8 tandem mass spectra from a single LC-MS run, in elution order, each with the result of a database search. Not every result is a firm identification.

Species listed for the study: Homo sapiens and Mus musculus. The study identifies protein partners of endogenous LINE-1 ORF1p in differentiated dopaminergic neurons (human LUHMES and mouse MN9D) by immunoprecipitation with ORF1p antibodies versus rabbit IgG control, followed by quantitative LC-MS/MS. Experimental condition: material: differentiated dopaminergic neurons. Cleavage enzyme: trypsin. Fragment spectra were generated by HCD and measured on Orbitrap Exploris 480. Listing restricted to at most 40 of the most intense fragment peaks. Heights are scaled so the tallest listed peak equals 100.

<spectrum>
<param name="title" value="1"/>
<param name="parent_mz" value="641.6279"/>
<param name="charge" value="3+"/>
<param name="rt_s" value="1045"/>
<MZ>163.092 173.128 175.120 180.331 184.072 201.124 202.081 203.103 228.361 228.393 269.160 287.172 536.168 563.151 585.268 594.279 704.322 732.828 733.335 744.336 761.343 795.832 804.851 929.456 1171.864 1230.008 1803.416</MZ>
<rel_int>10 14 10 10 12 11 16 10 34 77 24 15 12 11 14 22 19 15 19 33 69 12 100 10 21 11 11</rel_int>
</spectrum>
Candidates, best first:
1) GGSISGGGYGSGGGKHSSGGGSR	highly likely
Residues the ladder does not order: G1-S3, G8-Y9, G10-G13, G14-K15, H16-S22
Annotation: int. SI-CO 173.128 | y1 175.120 | b3-H2O 184.072 | int. SI 201.124 | b3 202.081 | y14-H2O²⁺ 585.268 | y14²⁺ 594.279 | y16²⁺ 704.322 | y17²⁺ 732.828 | y17²⁺ iso1 733.335 | y8 744.336 | y18²⁺ 761.343 | y19²⁺ 804.851 | y10 929.456

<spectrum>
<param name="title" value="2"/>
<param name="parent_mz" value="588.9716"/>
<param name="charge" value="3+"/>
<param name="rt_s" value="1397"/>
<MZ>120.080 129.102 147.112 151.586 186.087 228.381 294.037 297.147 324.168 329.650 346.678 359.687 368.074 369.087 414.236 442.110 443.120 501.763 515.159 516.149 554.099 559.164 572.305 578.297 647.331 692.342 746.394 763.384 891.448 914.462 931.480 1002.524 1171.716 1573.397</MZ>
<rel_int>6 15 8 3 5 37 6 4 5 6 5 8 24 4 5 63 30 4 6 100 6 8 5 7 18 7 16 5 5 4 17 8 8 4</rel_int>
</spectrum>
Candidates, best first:
1) LGHGVNNAAGQVGKEADK	highly likely
Residues the ladder does not order: L1-N6, G13-D17
Annotation: y1-H2O 129.102 | y1 147.112 | y6²⁺ 324.168 | b7²⁺ 346.678 | int. VGKE 414.236 | y10²⁺ 501.763 | y5-H2O 572.305 | b6 578.297 | y6 647.331 | b7 692.342 | y7 746.394 | b8 763.384 | b10 891.448 | y9-NH3 914.462 | y9 931.480 | y10 1002.524

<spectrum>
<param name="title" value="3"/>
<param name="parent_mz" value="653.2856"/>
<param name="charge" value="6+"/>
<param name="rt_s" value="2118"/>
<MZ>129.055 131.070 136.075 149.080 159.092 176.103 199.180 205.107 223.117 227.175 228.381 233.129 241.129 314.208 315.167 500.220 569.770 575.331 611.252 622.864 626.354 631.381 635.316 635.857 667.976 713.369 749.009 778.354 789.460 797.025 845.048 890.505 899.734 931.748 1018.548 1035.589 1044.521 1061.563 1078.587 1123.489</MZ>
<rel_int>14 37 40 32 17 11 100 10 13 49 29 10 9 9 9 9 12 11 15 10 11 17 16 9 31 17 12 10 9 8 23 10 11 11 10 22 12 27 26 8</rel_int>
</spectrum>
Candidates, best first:
1) HGSGSGQSSSYSPYGSGSGWSSSRGPYESGSGHSSGLGHR	about even
Annotation: immonium Y 136.075 | immonium W 159.092 | y4-NH3²⁺ 233.129 | int. SGLG 315.167 | y12²⁺ 569.770 | b7 611.252 | y20³⁺ 667.976 | y7 713.369 | y22³⁺ 749.009 | y24³⁺ 797.025 | y26³⁺ 845.048 | y28³⁺ 931.748

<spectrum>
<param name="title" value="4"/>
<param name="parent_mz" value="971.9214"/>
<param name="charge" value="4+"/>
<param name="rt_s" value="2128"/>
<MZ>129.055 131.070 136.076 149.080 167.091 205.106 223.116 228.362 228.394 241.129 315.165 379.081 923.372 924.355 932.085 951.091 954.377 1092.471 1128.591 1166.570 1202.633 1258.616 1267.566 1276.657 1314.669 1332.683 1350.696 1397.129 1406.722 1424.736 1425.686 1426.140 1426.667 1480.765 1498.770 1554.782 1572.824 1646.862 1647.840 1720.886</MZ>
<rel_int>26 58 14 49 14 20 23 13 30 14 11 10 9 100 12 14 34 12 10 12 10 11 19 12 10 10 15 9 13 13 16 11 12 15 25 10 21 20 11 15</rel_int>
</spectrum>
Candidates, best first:
1) HGSGSGQSSSYGPYGSGSGWSSSRGPYESGSGHSSGLGHR	about even
Annotation: immonium Y 136.076 | a2 167.091 | y13 1267.566 | y28²⁺ 1397.129

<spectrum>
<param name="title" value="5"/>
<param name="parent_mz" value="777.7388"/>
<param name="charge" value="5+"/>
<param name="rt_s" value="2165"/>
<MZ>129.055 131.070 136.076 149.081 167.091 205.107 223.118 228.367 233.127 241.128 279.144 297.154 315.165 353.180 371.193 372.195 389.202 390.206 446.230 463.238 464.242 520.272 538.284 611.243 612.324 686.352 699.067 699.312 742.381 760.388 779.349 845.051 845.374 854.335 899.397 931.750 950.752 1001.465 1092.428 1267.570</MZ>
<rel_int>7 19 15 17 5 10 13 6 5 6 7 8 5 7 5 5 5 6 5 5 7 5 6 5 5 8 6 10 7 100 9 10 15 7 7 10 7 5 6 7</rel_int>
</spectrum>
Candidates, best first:
1) HGSGSGQSSSYGPYGSGSGWSSSRGPYESGSGHSSGLGHR	about even
Annotation: immonium Y 136.076 | a2 167.091 | int. SGLG 315.165 | b7 611.243 | y26³⁺ 845.051 | b10-H2O 854.335 | y27³⁺ 899.397 | y28³⁺ 931.750 | y29³⁺ 950.752 | y20²⁺ 1001.465 | b12 1092.428 | y13 1267.570

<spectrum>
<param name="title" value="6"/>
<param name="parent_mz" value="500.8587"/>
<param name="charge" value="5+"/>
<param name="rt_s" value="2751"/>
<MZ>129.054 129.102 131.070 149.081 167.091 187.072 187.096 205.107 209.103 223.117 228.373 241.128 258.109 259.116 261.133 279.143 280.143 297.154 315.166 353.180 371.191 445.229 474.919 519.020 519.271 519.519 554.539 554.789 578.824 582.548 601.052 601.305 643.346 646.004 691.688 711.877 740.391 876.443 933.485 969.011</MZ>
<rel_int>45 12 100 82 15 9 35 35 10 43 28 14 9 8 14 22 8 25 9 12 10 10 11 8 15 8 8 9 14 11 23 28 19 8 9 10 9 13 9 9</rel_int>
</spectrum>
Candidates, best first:
1) VGEAAHALGNTGHEIGRQAEDVIR	highly likely
Residues the ladder does not order: V1-A5, A7-L8, G9-T11, I15-R24
Annotation: a2 129.102 | y12³⁺ 474.919 | y10²⁺ 578.824 | y11²⁺ 643.346 | y18³⁺ 646.004 | y19³⁺ 691.688 | y12²⁺ 711.877 | y13²⁺ 740.391 | y16²⁺ 876.443

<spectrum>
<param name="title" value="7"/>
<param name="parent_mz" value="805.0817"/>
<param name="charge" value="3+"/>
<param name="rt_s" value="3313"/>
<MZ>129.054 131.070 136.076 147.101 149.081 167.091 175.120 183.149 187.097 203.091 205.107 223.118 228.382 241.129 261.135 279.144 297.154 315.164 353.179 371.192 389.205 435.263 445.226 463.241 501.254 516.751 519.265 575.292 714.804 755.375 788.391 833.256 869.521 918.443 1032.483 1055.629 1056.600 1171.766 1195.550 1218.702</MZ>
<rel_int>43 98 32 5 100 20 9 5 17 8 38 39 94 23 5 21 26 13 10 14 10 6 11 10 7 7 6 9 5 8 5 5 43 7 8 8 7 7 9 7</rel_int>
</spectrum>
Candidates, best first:
1) QRQNLDYNYYSVPIQIKDR	highly likely
Residues the ladder does not order: Q1-D6, S11-V12, P13-D18
Annotation: immonium Y 136.076 | y1 175.120 | y7²⁺ 435.263 | b8²⁺ 516.751 | b11-NH3²⁺ 714.804 | b6 755.375 | y7 869.521 | b7 918.443 | b8 1032.483 | y9 1055.629 | b9 1195.550 | y10 1218.702

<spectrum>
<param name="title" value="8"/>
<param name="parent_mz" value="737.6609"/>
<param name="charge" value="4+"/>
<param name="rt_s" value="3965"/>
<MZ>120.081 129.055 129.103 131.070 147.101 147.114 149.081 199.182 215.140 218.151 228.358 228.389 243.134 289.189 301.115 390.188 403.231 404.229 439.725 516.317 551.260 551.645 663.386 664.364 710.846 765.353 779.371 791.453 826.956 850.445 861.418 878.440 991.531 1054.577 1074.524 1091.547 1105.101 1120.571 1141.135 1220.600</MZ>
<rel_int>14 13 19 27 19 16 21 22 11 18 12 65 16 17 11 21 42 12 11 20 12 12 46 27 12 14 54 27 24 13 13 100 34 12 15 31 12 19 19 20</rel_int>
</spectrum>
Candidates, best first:
1) LLEAQIATGGIIDPKESHRLPVDIAYK	about even
Annotation: y1-H2O 129.103 | y1 147.114 | a2 199.182 | y7²⁺ 403.231 | y14³⁺ 551.645 | y14²⁺ 826.956 | y19²⁺ 1054.577 | y20²⁺ 1105.101
Likely co-fragmented peptide: LGEHNIDVLEGNEQFINAAK/3 at m/z 737.71, with y2 218.151 | y3 289.189 | y5 516.317 | b5 551.260 | y6 663.386 | b7 779.371 | b8 878.440 | y10 1091.547 | b10 1120.571 | y11 1220.600